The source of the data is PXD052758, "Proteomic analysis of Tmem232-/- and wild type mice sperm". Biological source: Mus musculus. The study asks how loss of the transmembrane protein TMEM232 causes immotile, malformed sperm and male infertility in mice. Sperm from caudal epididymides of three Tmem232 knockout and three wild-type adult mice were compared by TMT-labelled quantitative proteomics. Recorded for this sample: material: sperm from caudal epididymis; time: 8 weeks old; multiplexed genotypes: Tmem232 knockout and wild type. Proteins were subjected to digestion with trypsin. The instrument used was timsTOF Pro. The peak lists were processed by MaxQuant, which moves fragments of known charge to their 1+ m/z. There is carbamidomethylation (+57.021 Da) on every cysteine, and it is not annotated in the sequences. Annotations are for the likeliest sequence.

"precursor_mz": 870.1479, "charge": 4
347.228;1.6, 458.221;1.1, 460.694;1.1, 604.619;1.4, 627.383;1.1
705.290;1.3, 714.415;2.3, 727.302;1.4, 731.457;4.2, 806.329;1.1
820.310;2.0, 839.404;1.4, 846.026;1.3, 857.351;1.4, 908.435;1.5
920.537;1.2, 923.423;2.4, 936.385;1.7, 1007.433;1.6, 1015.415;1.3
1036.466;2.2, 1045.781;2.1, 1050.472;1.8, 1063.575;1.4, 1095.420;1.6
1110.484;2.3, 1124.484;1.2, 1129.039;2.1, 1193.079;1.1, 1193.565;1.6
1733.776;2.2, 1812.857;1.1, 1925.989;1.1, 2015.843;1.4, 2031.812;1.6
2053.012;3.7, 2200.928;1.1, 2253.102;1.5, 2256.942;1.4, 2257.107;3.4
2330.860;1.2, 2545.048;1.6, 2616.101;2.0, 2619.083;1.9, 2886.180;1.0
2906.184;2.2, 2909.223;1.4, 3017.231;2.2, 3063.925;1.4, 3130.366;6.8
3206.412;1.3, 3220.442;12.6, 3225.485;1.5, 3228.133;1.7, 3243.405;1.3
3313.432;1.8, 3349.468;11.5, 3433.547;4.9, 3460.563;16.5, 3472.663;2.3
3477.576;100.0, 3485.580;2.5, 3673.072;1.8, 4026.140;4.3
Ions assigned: no assignments
Best hit: none found
Measured neutral mass: 3476.562 Da